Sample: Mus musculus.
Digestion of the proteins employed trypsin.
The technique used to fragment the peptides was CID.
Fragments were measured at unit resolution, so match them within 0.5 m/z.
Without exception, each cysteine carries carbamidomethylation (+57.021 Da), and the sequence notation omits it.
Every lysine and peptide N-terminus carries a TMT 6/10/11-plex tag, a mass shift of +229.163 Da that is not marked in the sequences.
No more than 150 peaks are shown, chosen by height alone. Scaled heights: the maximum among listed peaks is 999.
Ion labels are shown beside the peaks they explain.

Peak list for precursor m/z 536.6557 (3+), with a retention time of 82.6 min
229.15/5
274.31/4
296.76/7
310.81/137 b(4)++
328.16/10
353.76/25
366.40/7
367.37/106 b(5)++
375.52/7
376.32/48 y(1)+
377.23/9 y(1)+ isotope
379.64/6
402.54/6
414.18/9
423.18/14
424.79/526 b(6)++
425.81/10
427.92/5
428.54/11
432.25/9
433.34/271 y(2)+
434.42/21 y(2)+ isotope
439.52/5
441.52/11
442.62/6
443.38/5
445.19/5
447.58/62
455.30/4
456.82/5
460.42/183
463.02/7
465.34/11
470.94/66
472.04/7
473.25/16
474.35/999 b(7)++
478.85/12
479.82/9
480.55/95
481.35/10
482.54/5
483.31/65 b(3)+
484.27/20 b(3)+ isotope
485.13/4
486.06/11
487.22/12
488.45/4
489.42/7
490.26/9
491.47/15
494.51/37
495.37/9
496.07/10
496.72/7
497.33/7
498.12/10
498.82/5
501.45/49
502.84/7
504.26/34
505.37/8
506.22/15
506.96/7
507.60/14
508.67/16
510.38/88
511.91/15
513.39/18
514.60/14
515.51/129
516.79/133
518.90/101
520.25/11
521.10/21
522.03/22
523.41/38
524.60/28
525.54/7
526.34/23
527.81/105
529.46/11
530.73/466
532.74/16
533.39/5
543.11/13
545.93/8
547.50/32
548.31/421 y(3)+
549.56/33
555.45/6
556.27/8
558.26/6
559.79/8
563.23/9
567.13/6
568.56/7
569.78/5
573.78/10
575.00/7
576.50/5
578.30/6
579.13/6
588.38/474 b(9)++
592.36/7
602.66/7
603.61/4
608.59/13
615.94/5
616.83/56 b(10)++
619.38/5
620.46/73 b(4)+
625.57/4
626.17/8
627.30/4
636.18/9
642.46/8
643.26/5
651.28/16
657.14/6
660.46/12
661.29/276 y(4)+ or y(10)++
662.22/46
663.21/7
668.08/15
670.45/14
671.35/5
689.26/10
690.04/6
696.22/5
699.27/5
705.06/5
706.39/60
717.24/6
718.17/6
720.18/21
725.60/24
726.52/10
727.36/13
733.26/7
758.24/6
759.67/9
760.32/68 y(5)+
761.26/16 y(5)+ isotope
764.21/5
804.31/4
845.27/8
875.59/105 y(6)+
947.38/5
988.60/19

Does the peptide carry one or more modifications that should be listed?
No, nothing to report.

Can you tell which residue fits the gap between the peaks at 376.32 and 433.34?
Taking the difference yields 57.02, in agreement with glycine (G), residue mass 57.02.

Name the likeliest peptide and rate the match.
GPVHLDVLDGK (0.99)